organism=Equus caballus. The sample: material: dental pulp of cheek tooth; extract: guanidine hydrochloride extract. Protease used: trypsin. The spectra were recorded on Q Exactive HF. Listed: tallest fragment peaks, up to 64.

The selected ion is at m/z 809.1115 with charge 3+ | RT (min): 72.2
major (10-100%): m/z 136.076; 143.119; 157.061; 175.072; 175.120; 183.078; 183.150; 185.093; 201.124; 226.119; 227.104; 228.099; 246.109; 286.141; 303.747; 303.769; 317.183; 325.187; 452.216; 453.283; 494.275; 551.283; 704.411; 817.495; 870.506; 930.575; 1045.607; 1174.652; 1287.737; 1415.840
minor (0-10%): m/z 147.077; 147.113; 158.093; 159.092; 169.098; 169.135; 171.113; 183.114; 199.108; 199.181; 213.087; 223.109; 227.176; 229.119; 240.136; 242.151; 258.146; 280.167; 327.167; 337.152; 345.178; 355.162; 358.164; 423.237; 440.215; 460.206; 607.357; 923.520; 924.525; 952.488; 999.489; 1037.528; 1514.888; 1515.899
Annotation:
| m/z | ion |
|---|---|
| 175.120 | y1 |
| 423.237 | y3 |
| 494.275 | y4 |
| 607.357 | y5 |
| 704.411 | y6 |
| 817.495 | y7 |
| 930.575 | y8 |
| 1045.607 | y9 |
| 1174.652 | y10 |
| 1287.737 | y11 |
| 1415.840 | y12 |
| 1514.888 | y13 |
| 870.506 | y15++ |
| 175.072 | b2 |
| 246.109 | b3 |
| 345.178 | b4 |
| 460.206 | b5 |
| 158.093 | y1-NH3 |
| 157.061 | b2-H2O |
| 228.099 | b3-H2O |
| 327.167 | b4-H2O |
| 147.077 | a2 |
| 317.183 | a4 |
| 143.119 | AV-CO internal |
| 171.113 | AV internal |
| 185.093 | DP-CO internal |
| 199.108 | PE-CO internal |
| 199.181 | IL-CO internal |
| 201.124 | DI-CO internal |
| 213.087 | DP internal |
| 226.119 | PQ internal |
| 227.104 | PE internal |
| 227.176 | IL internal |
| 229.119 | DI internal |
| 240.136 | SAV-H2O internal |
| 258.146 | SAV internal |
| 286.141 | AVD internal |
| 325.187 | PQV internal |
| 337.152 | EPQ-H2O internal |
| 355.162 | EPQ internal |
| 358.164 | LED internal |
| 452.216 | PEPQ internal |
| 453.283 | PQVK internal |
| 551.283 | PEPQV internal |
| 1515.899 | y13 isotope |
Matches:
1. SSAVDPEPQVKLEDILPLAFTR 0.90
Elemental formula: C109H177N27O35
Mass error: +9.3 ppm
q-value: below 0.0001
Order taken from the database: P6-E7, P8-Q9, F20-T21